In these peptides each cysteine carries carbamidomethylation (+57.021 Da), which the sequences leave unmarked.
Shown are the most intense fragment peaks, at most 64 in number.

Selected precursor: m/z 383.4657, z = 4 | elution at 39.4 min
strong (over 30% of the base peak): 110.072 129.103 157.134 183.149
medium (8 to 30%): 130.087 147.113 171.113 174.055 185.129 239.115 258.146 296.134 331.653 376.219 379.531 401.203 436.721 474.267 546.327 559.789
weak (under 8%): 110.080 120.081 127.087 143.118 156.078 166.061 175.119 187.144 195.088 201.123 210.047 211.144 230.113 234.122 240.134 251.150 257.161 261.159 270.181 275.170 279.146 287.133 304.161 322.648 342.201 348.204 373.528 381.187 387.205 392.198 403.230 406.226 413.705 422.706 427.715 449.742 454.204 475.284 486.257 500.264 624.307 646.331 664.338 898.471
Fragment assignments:
mz,ion
110.072,immonium H
129.103,y1-H2O
130.087,y1-NH3
143.118,internal AV-CO
147.113,y1
157.134,a2
171.113,internal AV
183.149,internal LP-CO
185.129,b2
195.088,internal GH
201.123,internal VT
211.144,internal LP
230.113,internal TQ
239.115,internal HT
251.150,internal IH
257.161,y2-H2O
258.146,y2-NH3
275.170,y2
348.204,internal PIH
376.219,y3
379.531,y11+++
406.226,y8++
449.742,y9++
475.284,y4
500.264,y10++
546.327,y5
559.789,y11-H2O++
898.471,y9
Match: ALPIHTSAGHAVTQK
Estimated probability: 0.99
PTMs: none; Molecular formula: C67H111N21O20; Calculated mass: 1529.8314 Da; Mass error: +1.5 ppm; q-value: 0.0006; Protein match: Stress-induced protein 1 (sip-1, Q20363); Protein positions: 135-149; Organism: Caenorhabditis elegans; Measured neutral mass: 1529.834 Da

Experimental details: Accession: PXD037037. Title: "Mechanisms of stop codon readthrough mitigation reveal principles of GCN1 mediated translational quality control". Species in the dataset: Caenorhabditis elegans and Homo sapiens. The digest was prepared with trypsin. MS/MS on Q Exactive HF, fragmentation by HCD.